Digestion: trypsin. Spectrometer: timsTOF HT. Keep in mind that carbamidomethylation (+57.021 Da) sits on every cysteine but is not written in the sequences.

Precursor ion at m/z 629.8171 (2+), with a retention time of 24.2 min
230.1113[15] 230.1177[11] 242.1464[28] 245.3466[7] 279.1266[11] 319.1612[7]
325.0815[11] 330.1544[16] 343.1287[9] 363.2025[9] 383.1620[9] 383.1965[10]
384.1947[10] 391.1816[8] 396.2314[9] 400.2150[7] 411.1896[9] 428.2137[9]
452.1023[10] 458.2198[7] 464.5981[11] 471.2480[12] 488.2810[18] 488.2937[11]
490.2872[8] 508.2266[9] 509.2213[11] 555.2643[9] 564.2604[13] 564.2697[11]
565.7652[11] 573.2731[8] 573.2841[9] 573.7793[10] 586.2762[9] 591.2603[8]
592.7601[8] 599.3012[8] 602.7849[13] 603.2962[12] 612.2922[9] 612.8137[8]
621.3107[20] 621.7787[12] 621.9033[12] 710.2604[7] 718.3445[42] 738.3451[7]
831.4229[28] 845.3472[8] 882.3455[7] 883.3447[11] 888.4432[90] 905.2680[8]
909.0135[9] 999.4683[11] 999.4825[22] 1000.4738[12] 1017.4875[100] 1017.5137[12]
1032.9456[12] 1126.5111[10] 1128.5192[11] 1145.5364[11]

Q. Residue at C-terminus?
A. The residue is lysine (K).

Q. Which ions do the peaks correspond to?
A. 242.1464 [b_2], 411.1896 [b_4-NH3], 428.2137 [b_4], 471.2480 [y_4-NH3], 488.2810 [y_4], 564.2697 [y_10-H2O²⁺], 573.2731 [y_10²⁺], 573.7793 [y_10²⁺ 13C], 586.2762 [y_5-NH3], 621.3107 [precursor-NH3²⁺], 718.3445 [y_6], 831.4229 [y_7], 888.4432 [y_8], 999.4683 [y_9-H2O], 1000.4738 [y_9-NH3], 1017.4875 [y_9], 1128.5192 [y_10-NH3], 1145.5364 [y_10]

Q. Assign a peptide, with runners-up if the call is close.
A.
1) IQEGLDDNQVK: 99%